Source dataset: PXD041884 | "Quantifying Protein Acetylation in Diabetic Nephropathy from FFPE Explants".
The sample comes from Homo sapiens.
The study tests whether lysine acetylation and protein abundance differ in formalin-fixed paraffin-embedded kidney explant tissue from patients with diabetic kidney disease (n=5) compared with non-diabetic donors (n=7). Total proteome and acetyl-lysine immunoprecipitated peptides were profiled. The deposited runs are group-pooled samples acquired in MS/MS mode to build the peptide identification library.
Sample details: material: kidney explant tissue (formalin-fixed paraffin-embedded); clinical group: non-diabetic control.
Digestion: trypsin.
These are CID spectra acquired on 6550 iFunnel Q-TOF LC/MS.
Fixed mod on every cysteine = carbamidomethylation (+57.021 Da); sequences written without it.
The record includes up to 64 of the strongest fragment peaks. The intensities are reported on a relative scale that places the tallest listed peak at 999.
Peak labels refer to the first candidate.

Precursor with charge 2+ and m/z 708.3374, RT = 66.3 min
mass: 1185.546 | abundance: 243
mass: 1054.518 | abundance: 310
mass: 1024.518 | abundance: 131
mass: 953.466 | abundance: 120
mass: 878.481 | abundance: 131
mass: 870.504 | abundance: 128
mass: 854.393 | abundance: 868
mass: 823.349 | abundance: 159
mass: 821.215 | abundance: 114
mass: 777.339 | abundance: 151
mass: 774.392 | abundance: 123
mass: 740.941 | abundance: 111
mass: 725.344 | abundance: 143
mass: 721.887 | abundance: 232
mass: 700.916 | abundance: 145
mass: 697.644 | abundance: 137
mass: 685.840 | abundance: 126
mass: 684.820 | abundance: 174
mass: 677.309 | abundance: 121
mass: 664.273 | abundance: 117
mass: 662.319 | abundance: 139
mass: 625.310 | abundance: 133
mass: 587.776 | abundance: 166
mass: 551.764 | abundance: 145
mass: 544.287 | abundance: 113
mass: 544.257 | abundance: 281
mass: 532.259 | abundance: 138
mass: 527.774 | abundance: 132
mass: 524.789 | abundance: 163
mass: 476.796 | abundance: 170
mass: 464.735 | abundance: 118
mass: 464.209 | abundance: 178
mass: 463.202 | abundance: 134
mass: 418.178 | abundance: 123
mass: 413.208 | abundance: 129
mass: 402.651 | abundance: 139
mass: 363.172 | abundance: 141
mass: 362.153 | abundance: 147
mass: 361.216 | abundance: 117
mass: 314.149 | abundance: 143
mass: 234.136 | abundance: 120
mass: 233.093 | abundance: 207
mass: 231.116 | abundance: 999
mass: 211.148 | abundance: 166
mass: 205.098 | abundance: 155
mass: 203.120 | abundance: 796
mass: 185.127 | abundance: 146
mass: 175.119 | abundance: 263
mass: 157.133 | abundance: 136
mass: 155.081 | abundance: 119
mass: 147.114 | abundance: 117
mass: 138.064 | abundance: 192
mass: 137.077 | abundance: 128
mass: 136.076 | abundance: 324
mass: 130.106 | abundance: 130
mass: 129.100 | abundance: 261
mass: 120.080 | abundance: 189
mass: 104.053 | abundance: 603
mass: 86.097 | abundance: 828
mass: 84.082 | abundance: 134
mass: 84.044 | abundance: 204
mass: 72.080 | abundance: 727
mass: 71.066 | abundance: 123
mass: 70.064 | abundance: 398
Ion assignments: y1 +R = 175.12 | y7 = 854.39 | y8 +V = 953.47 | y9 +T = 1054.52 | y10 +M = 1185.55 | b2 +MV = 231.12 | b3 +M = 362.15 | b4 +T = 463.20 | b5-H2O = 544.26 | a2 = 203.12 | int(MT-CO) = 205.10 | int(MT) = 233.09 | imm. V = 72.08 | imm. L/I = 86.10 | imm. M = 104.05 | imm. F = 120.08
Proposed sequence: MVMTVFACLMGR
Match probability: 90%
Share of listed intensity explained: 48% | Cleavages seen: 5 of 11 | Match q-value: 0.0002 | From protein: Plastin-3 (PLS3, P13797) | Measured neutral mass: 1414.660 Da | Order not shown by the fragments: M1-V2, F6-G11